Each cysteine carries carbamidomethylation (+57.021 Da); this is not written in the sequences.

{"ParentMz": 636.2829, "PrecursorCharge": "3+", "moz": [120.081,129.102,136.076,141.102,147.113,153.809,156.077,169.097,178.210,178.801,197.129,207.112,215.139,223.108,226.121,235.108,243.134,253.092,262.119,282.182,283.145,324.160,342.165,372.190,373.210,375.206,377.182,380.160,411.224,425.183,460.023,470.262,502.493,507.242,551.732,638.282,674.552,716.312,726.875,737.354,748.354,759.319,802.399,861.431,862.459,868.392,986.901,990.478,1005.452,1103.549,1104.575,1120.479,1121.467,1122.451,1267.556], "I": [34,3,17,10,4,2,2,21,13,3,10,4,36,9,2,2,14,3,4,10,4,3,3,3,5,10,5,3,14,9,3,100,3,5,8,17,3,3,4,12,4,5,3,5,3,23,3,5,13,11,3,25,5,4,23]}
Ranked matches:
  ELFSYFN(+0.98)HMVMGSTDK, probability 98%
Chemical formula: C85H123N19O27S2
Precursor error: -0.4 ppm
Intensity explained: 45%
Species: Trichoplusia ni
Order not fixed by the main ion series: E1-L2, S4-Y5, G12-D15
Marked peaks:
| m/z | ion |
|---|---|
| 215.139 | a2 |
| 120.081 | immonium F |
| 1120.479 | y10 |
| 1267.556 | y11 |
| 868.392 | y8 |
| 136.076 | immonium Y |
| 638.282 | y6 |
| 243.134 | b2 |
| 1005.452 | y9 |
| 737.354 | y7 |
| 551.732 | y10-H2O 2+ |
| 507.242 | y5 |
| 759.319 | y13 2+ |
| 207.112 | internal-FS-CO |
| 147.113 | y1 |
| 253.092 | internal-N(+0.98)H |
| 129.102 | y1-H2O |
| 372.190 | b3-H2O |
| 235.108 | internal-FS |

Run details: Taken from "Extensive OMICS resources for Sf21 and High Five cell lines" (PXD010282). Organisms in this study: Spodoptera frugiperda and Trichoplusia ni. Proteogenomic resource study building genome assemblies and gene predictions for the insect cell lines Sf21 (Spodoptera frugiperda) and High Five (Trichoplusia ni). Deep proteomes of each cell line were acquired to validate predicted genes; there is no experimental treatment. Experimental condition: strain: High Five; material: cells; extract: tryptic peptides, high pH reversed-phase prefractionated; method: MaxQuant Andromeda peak list, HCD FTMS. Protease for the digest: trypsin. Fragment peaks have been charge-reduced to 1+ wherever their charge could be determined.